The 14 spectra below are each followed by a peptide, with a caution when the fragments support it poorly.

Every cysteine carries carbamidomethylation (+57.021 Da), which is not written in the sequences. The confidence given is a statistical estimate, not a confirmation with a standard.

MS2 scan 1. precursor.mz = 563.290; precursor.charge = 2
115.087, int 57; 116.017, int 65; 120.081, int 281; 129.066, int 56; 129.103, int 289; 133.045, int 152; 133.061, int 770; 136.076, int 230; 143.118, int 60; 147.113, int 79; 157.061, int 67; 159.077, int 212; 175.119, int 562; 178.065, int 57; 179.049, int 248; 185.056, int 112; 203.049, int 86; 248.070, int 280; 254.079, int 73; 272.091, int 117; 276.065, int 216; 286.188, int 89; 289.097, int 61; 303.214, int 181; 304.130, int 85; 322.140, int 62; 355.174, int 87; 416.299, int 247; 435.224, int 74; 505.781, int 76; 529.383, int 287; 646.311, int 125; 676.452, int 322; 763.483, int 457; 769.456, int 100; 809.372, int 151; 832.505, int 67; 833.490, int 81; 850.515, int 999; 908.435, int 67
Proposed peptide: N(+0.98)CSSFLIKR
Confidence in the match: high, 99%
Modified residues: deamidation on N1
Bonds covered: 8 of 8
Assignments:
- 120.08: imm. F
- 133.05: imm. C(cam)
- 175.12: y1
- 248.07: a2
- 276.07: b2
- 286.19: y2-NH3
- 303.21: y2
- 304.13: int SSF-H2O
- 322.14: int SSF
- 416.30: y3
- 435.22: int SSFL
- 505.78: y8++
- 529.38: y4
- 676.45: y5
- 763.48: y6
- 832.51: y7-H2O
- 833.49: y7-NH3
- 850.52: y7

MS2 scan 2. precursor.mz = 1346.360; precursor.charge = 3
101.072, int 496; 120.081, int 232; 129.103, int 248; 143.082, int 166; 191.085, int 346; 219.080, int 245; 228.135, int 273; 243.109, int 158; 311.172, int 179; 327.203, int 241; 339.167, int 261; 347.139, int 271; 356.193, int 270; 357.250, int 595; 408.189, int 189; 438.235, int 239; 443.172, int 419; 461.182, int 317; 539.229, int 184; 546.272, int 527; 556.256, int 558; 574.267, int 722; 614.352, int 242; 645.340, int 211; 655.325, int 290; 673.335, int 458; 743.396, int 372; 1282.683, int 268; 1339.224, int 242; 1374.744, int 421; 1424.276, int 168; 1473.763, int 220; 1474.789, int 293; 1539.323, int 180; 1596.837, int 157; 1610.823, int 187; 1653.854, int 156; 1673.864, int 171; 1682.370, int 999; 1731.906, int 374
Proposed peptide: SMQGGLVGNDETVALTAFVTIALHHGLAVFQDEGAEPLK isolated at M+1
Confidence in the match: fairly high, 90%
Modified residues: none
Bonds covered: 18 of 38
Assignments:
- 101.07: imm. Q
- 120.08: imm. F
- 129.10: y1-H2O
- 191.09: a2
- 219.08: b2
- 228.14: int GGL
- 243.11: int QGG
- 327.20: int GGLV
- 347.14: b3
- 356.19: int QGGL
- 357.25: y3
- 443.17: b5-H2O
- 461.18: b5
- 546.27: a6
- 556.26: b6-H2O
- 574.27: b6
- 614.35: y6
- 645.34: a7
- 655.33: b7-H2O
- 673.34: b7
- 743.40: y7
- 1282.68: y24++
- 1339.22: y25++
- 1374.74: y26++
- 1424.28: y27++
- 1473.76: y14
- 1474.79: y28++
- 1539.32: y29++
- 1596.84: y30++
- 1610.82: y15
- 1653.85: y31++
- 1673.86: y32-NH3++
- 1682.37: y32++
- 1731.91: y33++

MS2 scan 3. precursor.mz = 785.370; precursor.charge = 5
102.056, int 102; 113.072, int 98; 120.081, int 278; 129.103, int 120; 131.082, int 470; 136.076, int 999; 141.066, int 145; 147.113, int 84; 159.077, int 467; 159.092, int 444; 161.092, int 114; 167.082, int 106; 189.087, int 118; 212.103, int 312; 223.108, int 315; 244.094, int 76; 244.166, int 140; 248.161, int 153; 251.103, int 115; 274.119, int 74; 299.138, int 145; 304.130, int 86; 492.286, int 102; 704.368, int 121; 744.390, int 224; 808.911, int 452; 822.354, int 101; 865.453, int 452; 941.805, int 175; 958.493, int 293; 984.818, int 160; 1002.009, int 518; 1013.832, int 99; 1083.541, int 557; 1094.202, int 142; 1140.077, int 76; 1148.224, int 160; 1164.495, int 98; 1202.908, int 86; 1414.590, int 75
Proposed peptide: ASASYYEQYHSLNEIYSWIEFITERHPDMLTK isolated at M+1
Confidence in the match: low, 45%
Other candidates: ASASYYEQYHSLN(+0.98)EIYSWIEFITERHPDMLTK (very low, 25%); ASASYYEQ(+0.98)YHSLNEIYSWIEFITERHPDMLTK (very low, 20%)
Assignments, taking the likeliest candidate:
- 102.06: imm. E
- 120.08: imm. F
- 129.10: y1-H2O
- 131.08: a2
- 136.08: imm. Y
- 141.07: b2-H2O
- 147.11: y1
- 159.08: b2
- 159.09: imm. W
- 212.10: b3-H2O
- 223.11: int SY-CO
- 244.09: int NE
- 248.16: y2
- 251.10: int SY
- 274.12: int SW
- 299.14: b4-H2O
- 492.29: y4
- 704.37: y6
- 744.39: y12++
- 808.91: y13++
- 822.35: b14++
- 865.45: y14++
- 958.49: y15++
- 1002.01: y16++
- 1083.54: y17++
- 1140.08: y18++
- 1148.22: y27+++

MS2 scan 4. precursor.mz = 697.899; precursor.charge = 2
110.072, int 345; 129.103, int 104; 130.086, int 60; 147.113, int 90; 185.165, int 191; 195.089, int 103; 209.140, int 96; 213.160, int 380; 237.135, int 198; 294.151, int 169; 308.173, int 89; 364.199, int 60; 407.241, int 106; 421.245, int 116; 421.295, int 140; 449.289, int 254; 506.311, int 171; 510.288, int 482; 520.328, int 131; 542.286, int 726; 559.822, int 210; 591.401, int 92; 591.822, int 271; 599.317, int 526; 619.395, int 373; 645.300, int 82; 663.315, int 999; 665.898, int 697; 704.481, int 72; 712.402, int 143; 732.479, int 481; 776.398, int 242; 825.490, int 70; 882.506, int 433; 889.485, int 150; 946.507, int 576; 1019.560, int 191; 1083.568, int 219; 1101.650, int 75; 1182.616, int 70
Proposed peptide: LVVHGLLPGGSAM(+15.99)K
Confidence in the match: high, 99%
Modified residues: oxidation on M13
Bonds covered: 8 of 13
Assignments:
- 110.07: imm. H
- 129.10: y1-H2O
- 130.09: y1-NH3
- 147.11: y1
- 185.17: a2
- 195.09: int HG
- 209.14: int VH-CO
- 213.16: b2
- 237.14: int VH
- 294.15: y2
- 308.17: int HGL
- 407.24: int VHGL
- 421.30: a4
- 449.29: b4
- 506.31: b5
- 510.29: y11-CH4SO++
- 542.29: y11++
- 559.82: y12-CH4SO++
- 591.40: a6
- 591.82: y12++
- 599.32: y7-CH4SO
- 619.40: b6
- 645.30: y7-H2O
- 663.32: y7
- 665.90: precursor-CH4SO++
- 704.48: a7
- 712.40: y8-CH4SO
- 732.48: b7
- 776.40: y8
- 825.49: y9-CH4SO
- 882.51: y10-CH4SO
- 889.49: y9
- 946.51: y10
- 1019.56: y11-CH4SO
- 1083.57: y11
- 1101.65: b12

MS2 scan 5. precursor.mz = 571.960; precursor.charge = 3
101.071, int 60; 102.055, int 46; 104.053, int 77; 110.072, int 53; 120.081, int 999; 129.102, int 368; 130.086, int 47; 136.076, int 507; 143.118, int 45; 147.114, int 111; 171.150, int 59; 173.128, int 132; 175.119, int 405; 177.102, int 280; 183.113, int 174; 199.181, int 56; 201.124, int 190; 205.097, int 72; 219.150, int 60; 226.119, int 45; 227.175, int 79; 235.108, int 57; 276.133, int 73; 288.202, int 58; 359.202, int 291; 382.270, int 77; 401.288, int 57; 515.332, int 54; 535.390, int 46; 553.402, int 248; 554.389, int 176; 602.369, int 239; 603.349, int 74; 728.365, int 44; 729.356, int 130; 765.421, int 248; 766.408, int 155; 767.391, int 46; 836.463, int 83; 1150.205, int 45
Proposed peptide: EVN(+0.98)KFQMAYSNLLR
Confidence in the match: low, 55%
Other candidates: EVNKFQ(+0.98)MAYSNLLR (low, 40%)
Assignments, taking the likeliest candidate:
- 101.07: imm. Q
- 102.06: a1
- 104.05: imm. M
- 120.08: imm. F
- 136.08: imm. Y
- 175.12: y1
- 199.18: int LL-CO
- 201.12: a2
- 227.18: int LL
- 235.11: int AY
- 276.13: int FQ
- 288.20: y2
- 401.29: y3
- 515.33: y4
- 602.37: y5
- 729.36: b6-H2O
- 765.42: y6
- 836.46: y7

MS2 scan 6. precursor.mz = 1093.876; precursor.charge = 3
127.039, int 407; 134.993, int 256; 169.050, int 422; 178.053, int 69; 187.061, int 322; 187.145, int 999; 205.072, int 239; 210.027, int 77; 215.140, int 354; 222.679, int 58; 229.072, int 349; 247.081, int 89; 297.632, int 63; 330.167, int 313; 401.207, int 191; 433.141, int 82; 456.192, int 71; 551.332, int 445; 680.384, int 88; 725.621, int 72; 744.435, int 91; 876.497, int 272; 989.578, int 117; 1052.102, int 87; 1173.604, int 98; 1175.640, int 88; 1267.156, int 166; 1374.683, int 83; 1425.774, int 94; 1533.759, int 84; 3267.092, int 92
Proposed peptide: TIDAMDTWEDLTELGYHLADLPVEPHLGK
Confidence in the match: fairly high, 90%
Modified residues: none
Bonds covered: 11 of 28
Assignments:
- 187.15: a2
- 215.14: b2
- 330.17: b3
- 401.21: b4
- 433.14: int DAMD
- 551.33: y5
- 680.38: y6
- 876.50: y8
- 989.58: y9
- 1173.60: y21++
- 1175.64: y11
- 1374.68: y24++
- 1425.77: y13

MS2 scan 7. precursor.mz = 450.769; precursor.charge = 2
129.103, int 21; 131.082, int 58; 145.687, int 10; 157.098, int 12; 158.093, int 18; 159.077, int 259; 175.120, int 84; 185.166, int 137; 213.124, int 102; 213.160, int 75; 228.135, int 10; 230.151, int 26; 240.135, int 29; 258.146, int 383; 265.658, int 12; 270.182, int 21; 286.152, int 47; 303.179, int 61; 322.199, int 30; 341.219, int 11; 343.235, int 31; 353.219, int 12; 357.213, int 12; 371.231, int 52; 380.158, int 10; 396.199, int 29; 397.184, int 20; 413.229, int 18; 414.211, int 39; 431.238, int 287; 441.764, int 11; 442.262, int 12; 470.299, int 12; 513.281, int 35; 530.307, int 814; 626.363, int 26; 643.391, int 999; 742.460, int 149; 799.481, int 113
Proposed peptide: TGVIVQQR
Confidence in the match: high, 99%
Modified residues: none
Bonds covered: 7 of 7
Assignments:
- 129.10: int GV-CO
- 131.08: a2
- 157.10: int GV
- 158.09: y1-NH3
- 159.08: b2
- 175.12: y1
- 185.17: int VI-CO
- 213.16: int VI
- 228.14: int VQ
- 230.15: a3
- 240.14: b3-H2O
- 258.15: b3
- 265.66: y4++
- 270.18: int GVI
- 286.15: y2-NH3
- 303.18: y2
- 322.20: y5++
- 341.22: int IVQ
- 343.24: a4
- 353.22: b4-H2O
- 371.23: b4
- 413.23: y3-H2O
- 414.21: y3-NH3
- 431.24: y3
- 441.76: precursor-H2O++
- 442.26: precursor-H2O++ M+1
- 470.30: b5
- 513.28: y4-NH3
- 530.31: y4
- 626.36: y5-NH3
- 643.39: y5
- 742.46: y6
- 799.48: y7

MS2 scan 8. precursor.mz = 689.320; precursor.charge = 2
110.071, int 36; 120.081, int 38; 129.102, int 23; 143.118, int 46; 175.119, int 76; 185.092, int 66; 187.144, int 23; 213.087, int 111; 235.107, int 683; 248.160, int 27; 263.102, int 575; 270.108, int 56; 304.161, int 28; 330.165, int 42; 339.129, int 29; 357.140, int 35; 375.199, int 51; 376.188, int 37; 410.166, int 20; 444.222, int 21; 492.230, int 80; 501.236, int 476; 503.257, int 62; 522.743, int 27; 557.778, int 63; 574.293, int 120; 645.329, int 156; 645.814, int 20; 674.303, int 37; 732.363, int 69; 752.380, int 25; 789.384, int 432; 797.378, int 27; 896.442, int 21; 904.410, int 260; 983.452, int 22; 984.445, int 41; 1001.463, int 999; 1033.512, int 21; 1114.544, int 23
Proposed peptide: DFLPDGSAAQAER isolated at M+1
Confidence in the match: fairly high, 90%
Modified residues: none
Bonds covered: 11 of 12
Assignments:
- 120.08: imm. F
- 175.12: y1
- 185.09: int PD-CO
- 213.09: int PD
- 235.11: a2
- 263.10: b2
- 270.11: int PDG
- 304.16: y2
- 357.14: int PDGS
- 375.20: y3
- 376.19: b3
- 492.23: y10-H2O++
- 501.24: y10++
- 503.26: y4
- 557.78: y11++
- 574.29: y5
- 645.33: y6
- 732.36: y7
- 789.38: y8
- 904.41: y9
- 983.45: y10-H2O
- 984.45: b10-H2O
- 1001.46: y10
- 1114.54: y11

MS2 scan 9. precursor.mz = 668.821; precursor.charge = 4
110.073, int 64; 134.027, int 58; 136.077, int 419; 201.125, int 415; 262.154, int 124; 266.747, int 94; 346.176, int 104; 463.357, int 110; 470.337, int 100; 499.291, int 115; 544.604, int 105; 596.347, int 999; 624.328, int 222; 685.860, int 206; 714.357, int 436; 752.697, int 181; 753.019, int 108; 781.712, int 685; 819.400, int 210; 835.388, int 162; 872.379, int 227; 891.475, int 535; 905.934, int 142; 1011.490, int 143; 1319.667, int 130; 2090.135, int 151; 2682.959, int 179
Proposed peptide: ESLSDSRDLDGSYDQLTGHPPGPTK
Confidence in the match: fairly high, 90%
Modified residues: none
Bonds covered: 8 of 24
Assignments:
- 110.07: imm. H
- 136.08: imm. Y
- 201.13: int SL
- 499.29: y5
- 596.35: y6
- 624.33: y12++
- 714.36: y20+++
- 752.70: y21+++
- 781.71: y22+++
- 819.40: y23+++
- 872.38: b8-H2O
- 891.48: y9

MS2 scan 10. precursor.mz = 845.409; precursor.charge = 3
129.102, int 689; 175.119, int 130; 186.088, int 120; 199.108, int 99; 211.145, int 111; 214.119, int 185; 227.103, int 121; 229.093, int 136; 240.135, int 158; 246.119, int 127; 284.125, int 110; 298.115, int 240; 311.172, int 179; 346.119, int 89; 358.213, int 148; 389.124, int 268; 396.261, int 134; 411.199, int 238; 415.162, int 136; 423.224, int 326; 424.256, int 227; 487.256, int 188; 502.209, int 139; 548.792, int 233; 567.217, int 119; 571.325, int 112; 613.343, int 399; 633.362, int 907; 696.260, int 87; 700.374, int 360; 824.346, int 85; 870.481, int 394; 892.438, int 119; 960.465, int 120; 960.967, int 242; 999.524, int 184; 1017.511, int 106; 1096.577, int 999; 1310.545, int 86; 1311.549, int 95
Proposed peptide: (+43.01)-GQCIIHAENDEKPEGLSPNLNR
Confidence in the match: high, 99%
Modified residues: carbamylation on the N-terminus
Bonds covered: 11 of 21
Assignments:
- 175.12: y1
- 229.09: b2
- 284.13: int PEG
- 389.12: b3
- 502.21: b4
- 548.79: y10++
- 613.34: y5
- 700.37: y6
- 870.48: y8
- 960.47: y17++
- 960.97: y17++ M+1
- 999.52: y9
- 1096.58: y10
- 1310.55: b11
- 1311.55: b11 M+1

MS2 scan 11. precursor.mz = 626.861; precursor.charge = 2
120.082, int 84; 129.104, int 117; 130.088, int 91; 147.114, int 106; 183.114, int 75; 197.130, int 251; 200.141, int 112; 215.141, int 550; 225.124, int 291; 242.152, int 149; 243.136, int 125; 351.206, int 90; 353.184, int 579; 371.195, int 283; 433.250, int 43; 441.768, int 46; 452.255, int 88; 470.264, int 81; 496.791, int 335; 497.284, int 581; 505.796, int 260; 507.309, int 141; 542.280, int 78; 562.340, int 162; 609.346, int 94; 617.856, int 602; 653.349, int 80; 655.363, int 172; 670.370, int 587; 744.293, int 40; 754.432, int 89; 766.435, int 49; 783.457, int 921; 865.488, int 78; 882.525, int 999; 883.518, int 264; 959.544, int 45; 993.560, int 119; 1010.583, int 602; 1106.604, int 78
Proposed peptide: ELQVLYRGFK
Confidence in the match: high, 99%
Modified residues: none
Bonds covered: 9 of 9
Assignments:
- 120.08: imm. F
- 129.10: y1-H2O
- 130.09: y1-NH3
- 147.11: y1
- 215.14: a2
- 225.12: b2-H2O
- 242.15: int LQ
- 243.14: b2
- 351.21: y3
- 353.18: b3-H2O
- 371.20: b3
- 433.25: y7-NH3++
- 441.77: y7++
- 452.26: b4-H2O
- 470.26: b4
- 497.28: y8-NH3++
- 505.80: y8++
- 507.31: y4
- 562.34: y9++
- 617.86: precursor-H2O++
- 653.35: y5-NH3
- 670.37: y5
- 766.44: y6-NH3
- 783.46: y6
- 865.49: y7-NH3
- 882.53: y7
- 959.54: b8
- 993.56: y8-NH3
- 1010.58: y8
- 1106.60: b9

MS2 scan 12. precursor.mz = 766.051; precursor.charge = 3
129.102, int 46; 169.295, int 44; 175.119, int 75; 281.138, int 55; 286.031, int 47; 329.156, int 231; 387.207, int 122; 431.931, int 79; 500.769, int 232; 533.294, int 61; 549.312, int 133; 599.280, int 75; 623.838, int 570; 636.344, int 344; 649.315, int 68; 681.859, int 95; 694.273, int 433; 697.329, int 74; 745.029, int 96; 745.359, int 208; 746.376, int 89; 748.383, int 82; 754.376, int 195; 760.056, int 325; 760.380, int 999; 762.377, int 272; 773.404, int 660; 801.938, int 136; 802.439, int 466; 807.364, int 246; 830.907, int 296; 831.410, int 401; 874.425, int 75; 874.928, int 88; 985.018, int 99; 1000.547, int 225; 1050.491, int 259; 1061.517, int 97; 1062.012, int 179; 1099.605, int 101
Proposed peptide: RGDSYDLKDFVNLHSFQVR
Confidence in the match: high, 99%
Modified residues: none
Bonds covered: 10 of 18
Assignments:
- 175.12: y1
- 329.16: b3
- 387.21: y6++
- 500.77: y8++
- 549.31: y4
- 599.28: b10++
- 623.84: y10++
- 636.34: y5
- 694.27: b6
- 697.33: b12-NH3++
- 760.06: precursor-H2O+++
- 760.38: precursor-NH3+++
- 762.38: b13++
- 773.40: y6
- 801.94: y13++
- 807.36: b7
- 830.91: b14++
- 831.41: b14++ M+1
- 874.43: b15++
- 874.93: b15++ M+1
- 1050.49: b9
- 1061.52: b18++
- 1062.01: y18-NH3++
- 1099.61: y9

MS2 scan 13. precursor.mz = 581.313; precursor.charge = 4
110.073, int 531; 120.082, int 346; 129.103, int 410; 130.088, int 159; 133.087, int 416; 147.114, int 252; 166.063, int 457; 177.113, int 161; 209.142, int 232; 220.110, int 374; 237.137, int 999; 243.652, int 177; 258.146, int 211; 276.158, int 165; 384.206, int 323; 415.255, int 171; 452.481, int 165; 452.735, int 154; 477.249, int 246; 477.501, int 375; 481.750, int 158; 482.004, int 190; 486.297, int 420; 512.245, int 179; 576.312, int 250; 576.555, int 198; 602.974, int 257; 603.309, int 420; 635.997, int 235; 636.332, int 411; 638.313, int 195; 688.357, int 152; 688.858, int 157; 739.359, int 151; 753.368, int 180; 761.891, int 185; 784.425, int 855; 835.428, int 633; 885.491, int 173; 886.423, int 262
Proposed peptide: NRKVHFFTQDHKPSNPLEK
Confidence in the match: low, 60%
Other candidates: something else (low, 40%)
Assignments:
- 110.07: imm. H
- 120.08: imm. F
- 129.10: y1-H2O
- 130.09: y1-NH3
- 147.11: y1
- 243.65: y4++
- 258.15: y2-H2O
- 276.16: y2
- 384.21: y7-NH3++
- 481.75: y16++++
- 482.00: y16++++ M+1
- 486.30: y4
- 688.36: y12-H2O++
- 688.86: y12-H2O++ M+1
- 761.89: y13-H2O++
- 784.43: y7
- 835.43: y14-H2O++

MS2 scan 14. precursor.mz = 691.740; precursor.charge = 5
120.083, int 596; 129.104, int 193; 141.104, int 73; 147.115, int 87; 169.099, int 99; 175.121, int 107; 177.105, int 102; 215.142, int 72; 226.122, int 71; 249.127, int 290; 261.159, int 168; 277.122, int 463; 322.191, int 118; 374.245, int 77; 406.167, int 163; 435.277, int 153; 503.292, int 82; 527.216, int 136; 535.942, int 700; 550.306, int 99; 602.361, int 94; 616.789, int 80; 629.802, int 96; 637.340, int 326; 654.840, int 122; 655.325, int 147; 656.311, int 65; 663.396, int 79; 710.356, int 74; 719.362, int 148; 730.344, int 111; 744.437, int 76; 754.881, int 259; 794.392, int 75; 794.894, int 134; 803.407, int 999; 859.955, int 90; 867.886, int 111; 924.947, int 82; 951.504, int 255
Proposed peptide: PEDLM(+15.99)DSKLRCVFELPAENDKPHDVEINK
Confidence in the match: fairly high, 90%
Modified residues: oxidation on M5
Bonds covered: 11 of 28
Assignments:
- 120.08: imm. F
- 129.10: y1-H2O
- 141.10: int PA-CO
- 147.12: y1
- 169.10: int PA
- 249.13: int FE-CO
- 261.16: y2
- 277.12: int FE
- 374.25: y3
- 503.29: y4
- 527.22: int PAEND
- 535.94: y14+++
- 602.36: y5
- 654.84: y11++
- 710.36: y12-H2O++
- 719.36: y12++
- 754.88: y13++
- 794.89: y14-NH3++
- 803.41: y14++
- 859.96: y15++
- 951.50: y8

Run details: Sample origin: Homo sapiens. Digestion protease: trypsin. How were the ions fragmented? By HCD.